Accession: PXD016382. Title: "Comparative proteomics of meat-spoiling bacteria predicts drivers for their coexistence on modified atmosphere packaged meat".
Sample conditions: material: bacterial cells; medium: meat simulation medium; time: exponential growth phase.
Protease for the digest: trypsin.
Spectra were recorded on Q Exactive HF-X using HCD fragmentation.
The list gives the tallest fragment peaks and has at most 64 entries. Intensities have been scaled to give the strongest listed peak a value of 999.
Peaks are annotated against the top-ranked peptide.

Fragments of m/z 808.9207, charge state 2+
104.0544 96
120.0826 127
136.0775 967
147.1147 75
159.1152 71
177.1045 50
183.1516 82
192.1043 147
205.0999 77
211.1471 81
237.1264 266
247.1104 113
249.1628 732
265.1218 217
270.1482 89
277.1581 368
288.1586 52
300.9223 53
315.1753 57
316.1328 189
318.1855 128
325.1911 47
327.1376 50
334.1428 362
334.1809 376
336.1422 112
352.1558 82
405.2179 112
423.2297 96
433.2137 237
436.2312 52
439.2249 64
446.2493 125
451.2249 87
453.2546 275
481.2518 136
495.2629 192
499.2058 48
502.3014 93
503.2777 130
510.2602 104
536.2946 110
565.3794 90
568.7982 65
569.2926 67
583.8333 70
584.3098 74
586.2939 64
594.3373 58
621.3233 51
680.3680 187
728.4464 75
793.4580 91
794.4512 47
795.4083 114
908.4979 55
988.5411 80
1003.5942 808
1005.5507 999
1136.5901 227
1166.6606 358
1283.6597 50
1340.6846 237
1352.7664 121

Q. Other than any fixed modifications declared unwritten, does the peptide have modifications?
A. The answer is no.

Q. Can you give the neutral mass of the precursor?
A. 1615.827 Da, i.e. (m/z − 1.00728) × 2.

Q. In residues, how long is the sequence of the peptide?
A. 14 amino acid residues.

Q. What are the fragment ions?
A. y1 +K 147.1147, y4 +SNF 495.2629, y5 +V 594.3373, y7 +NS 795.4083, y8 +L 908.4979, y9 +P 1005.5507, y9++ 503.2777, y10 +M 1136.5901, y10++ 568.7982, y11 +F 1283.6597, y12 +G 1340.6846, b2 +YL 277.1581, b3 +G 334.1809, b4 +F 481.2518, a2 249.1628, a4 453.2546, int(GF-CO) 177.1045, int(PL-CO) 183.1516, int(GF) 205.0999, int(PL) 211.1471, int(LGF) 318.1855, int(PLN) 325.1911, int(GFM) 336.1422, imm M 104.0544, imm F 120.0826, imm Y 136.0775

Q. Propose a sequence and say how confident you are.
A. YLGFMPLNSVSNFK
Reliability: 0.99
Probably co-isolated: YTSVYPLLGLAYEK/2 at m/z 808.95, with b2 265.1218, b3 352.1558, y3 439.2249, b4 451.2249, y4 510.2602, y6 680.3680, y7 793.4580, y9 1003.5942, y10 1166.6606, y12 1352.7664